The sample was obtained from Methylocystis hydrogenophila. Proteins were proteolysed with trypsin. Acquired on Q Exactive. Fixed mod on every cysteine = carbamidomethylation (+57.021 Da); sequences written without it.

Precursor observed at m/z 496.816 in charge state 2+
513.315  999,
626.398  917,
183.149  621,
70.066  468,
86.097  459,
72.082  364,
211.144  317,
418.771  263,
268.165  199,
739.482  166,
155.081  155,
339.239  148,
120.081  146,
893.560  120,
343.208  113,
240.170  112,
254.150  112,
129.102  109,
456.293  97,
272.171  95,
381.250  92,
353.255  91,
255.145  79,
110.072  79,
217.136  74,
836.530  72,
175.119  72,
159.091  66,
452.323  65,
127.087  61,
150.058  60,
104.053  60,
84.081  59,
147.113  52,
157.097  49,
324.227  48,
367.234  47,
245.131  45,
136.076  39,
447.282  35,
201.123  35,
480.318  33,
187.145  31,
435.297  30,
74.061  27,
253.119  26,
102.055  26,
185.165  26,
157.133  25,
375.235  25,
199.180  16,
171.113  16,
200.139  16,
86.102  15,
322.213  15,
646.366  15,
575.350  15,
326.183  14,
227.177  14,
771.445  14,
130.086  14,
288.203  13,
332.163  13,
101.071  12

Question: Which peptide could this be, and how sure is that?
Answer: VGPILGLAPR
Estimated confidence: high

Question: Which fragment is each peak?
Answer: 513.315 [y5], 626.398 [y6], 183.149 [internal-PI-CO], 70.066 [immonium P], 86.097 [immonium L/I], 72.082 [immonium V], 211.144 [internal-PI], 418.771 [y8++], 268.165 [internal-GPI], 739.482 [y7], 155.081 [internal-GP], 339.239 [a4], 893.560 [y9], 343.208 [y3], 254.150 [b3], 129.102 [a2], 456.293 [y4], 272.171 [y2], 381.250 [internal-GPIL], 255.145 [y2-NH3], 836.530 [y8], 175.119 [y1], 452.323 [a5], 127.087 [internal-GP-CO], 157.097 [b2], 324.227 [internal-PIL], 367.234 [b4], 447.282 [y9++], 480.318 [b5], 199.180 [internal-IL-CO], 171.113 [internal-LG], 326.183 [y3-NH3], 227.177 [internal-IL]

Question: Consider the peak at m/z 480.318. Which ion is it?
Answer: The signal at m/z 480.318 corresponds to b5, namely the first 5 residues (VGPIL), charge 1+.

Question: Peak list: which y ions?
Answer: y1, y2, y3, y4, y5, y6, y7, y8 and y9.